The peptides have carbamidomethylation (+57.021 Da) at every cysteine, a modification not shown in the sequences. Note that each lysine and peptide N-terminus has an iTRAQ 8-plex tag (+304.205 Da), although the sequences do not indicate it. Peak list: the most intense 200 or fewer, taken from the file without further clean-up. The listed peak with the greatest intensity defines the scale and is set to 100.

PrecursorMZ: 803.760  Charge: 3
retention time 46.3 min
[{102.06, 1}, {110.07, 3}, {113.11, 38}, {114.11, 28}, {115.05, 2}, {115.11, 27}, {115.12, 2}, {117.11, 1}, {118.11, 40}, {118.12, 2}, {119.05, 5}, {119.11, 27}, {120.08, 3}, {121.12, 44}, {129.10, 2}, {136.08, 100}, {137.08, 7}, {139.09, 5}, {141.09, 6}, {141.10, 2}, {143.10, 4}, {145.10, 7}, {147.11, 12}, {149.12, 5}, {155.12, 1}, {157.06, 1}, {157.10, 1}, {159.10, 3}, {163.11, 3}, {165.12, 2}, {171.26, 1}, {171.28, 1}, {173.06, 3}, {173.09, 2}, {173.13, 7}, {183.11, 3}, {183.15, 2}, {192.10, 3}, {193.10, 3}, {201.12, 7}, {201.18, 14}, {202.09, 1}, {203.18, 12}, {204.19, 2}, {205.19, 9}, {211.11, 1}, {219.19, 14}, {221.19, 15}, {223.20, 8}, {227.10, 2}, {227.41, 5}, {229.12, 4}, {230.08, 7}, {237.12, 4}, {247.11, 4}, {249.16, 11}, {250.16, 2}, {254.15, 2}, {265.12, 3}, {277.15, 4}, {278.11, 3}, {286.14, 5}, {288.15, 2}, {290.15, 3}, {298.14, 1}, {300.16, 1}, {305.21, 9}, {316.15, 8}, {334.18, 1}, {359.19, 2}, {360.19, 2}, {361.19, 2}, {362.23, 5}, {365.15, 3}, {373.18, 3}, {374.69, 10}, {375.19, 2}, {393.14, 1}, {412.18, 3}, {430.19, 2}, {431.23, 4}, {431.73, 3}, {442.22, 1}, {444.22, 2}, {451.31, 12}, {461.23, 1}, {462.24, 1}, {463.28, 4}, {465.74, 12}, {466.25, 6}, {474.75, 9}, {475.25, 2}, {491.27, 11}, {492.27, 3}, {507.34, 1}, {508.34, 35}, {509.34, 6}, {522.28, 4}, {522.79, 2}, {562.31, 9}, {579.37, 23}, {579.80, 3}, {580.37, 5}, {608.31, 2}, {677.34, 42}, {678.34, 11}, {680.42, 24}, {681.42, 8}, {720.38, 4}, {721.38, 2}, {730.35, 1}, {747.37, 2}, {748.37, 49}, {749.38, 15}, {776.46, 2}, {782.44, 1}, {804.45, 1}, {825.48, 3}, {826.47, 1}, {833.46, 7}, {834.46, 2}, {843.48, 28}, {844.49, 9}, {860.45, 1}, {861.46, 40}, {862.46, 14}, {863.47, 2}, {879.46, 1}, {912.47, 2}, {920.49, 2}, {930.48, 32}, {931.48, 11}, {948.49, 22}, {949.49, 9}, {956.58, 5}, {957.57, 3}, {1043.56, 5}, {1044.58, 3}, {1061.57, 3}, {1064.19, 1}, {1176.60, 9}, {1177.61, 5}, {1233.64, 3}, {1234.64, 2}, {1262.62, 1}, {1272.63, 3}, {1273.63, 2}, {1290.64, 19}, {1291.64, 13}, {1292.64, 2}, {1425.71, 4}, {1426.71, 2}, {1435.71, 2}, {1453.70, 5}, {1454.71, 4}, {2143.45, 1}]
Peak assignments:
m/z 136.08: immonium Y
m/z 748.37: b5
m/z 121.12: reporter
m/z 677.34: b4
m/z 118.11: reporter
m/z 861.46: b6
m/z 113.11: reporter
m/z 508.34: y2
m/z 930.48: b7-H2O
m/z 114.11: reporter
m/z 843.48: y5
m/z 115.11: reporter
m/z 119.11: reporter
m/z 680.42: y4
m/z 579.37: y3
m/z 948.49: b7
m/z 1290.64: b11
m/z 749.38: b5 isotope
m/z 862.46: b6 isotope
m/z 1291.64: b11 isotope
m/z 451.31: y1
m/z 931.48: b7-H2O isotope
m/z 491.27: b2
m/z 678.34: b4 isotope
m/z 249.16: YI-CO internal
m/z 844.49: y5 isotope
m/z 949.49: b7 isotope
m/z 562.31: b3
m/z 1176.60: b9
m/z 681.42: y4 isotope
m/z 316.15: SLD internal
m/z 201.12: LS internal
m/z 230.08: DGG internal
m/z 833.46: a6
m/z 137.08: immonium Y isotope
m/z 173.13: LS-CO internal
m/z 509.34: y2 isotope
m/z 956.58: y6
m/z 1453.70: b12
m/z 362.23: b1
m/z 580.37: y3 isotope
m/z 1043.56: b8-H2O
m/z 1177.61: b9 isotope
m/z 720.38: a5
m/z 237.12: YT-CO internal
m/z 1425.71: a12
m/z 247.11: YT-H2O internal
m/z 229.12: LD internal
m/z 1454.71: b12 isotope
m/z 277.15: YI internal
m/z 463.28: a2
m/z 265.12: YT internal
m/z 278.11: GGY internal
m/z 183.11: LS-H2O internal
m/z 1061.57: b8
m/z 1272.63: b11-H2O
m/z 825.48: y5-H2O
m/z 173.06: DG internal
m/z 1044.58: b8-H2O isotope
m/z 492.27: b2 isotope
m/z 834.46: a6 isotope
m/z 118.12: reporter
m/z 1292.64: b11 2nd isotope
m/z 250.16: YI-CO internal isotope
m/z 721.38: a5 isotope
m/z 1273.63: b11-H2O isotope
m/z 920.49: a7
m/z 115.12: reporter
m/z 173.09: TA internal
m/z 115.05: GG internal
m/z 1426.71: a12 isotope
m/z 117.11: reporter
m/z 102.06: immonium E
Proposed peptide: GEADALSLDGGYIYTAGK (99%)
Modifications: only the fixed ones; Molecular formula: C93[13C]14H169N25[15N]2O35; Neutral mass: 2408.258 Da; Residues whose order the peaks leave open: none

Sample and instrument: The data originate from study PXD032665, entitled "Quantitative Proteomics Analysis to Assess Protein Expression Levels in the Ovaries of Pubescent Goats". Species sampled: Capra hircus. The digestion used trypsin. What were the spectra measured on? Q Exactive HF.